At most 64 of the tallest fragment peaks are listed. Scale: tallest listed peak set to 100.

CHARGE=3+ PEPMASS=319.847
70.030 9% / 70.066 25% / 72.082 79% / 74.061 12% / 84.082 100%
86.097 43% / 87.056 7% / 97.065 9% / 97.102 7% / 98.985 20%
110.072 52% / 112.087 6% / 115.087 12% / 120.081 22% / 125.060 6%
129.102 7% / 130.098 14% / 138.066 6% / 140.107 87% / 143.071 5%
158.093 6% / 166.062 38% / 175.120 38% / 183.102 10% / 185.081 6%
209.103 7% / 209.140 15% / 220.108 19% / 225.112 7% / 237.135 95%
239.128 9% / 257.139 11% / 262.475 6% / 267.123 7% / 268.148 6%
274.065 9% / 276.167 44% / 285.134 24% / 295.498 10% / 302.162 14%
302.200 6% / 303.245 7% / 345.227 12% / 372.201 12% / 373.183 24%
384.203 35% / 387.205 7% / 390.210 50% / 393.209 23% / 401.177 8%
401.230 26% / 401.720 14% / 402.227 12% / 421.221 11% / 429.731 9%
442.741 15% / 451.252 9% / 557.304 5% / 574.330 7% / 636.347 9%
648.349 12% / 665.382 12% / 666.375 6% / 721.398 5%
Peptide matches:
1) VHFK(prop)NTR - 0.90
Modified residues: propionylation on K4
Formula: C43H68N14O11
Share of listed intensity explained: 46%
Cleavages seen: 6 of 6
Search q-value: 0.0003
Protein's organism: Homo sapiens
Observed mass: 956.519 Da
Peaks accounted for: imm. V at 72.082, imm. T at 74.061, imm. N at 87.056, imm. H at 110.072, imm. R-NH3 at 112.087, imm. F at 120.081, y1-NH3 at 158.093, y1 at 175.120, a2 at 209.140, b2 at 237.135, int. HF-CO at 257.139, y2 at 276.167, int. HF at 285.134, y3-H2O at 372.201, y3-NH3 at 373.183, b3 at 384.203, y3 at 390.210, y6-NH3²⁺ at 421.221, y6²⁺ at 429.731, y4-NH3 at 557.304, y4 at 574.330, y5 at 721.398

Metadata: Biological source: Homo sapiens. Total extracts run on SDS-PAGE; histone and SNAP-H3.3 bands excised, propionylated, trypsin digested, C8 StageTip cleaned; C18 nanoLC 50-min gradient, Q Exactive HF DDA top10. Sample conditions: strain: U2OS; material: cells (histone gel bands from total extract). Digestion enzyme: trypsin. Instrument: Q Exactive HF; fragmentation: HCD.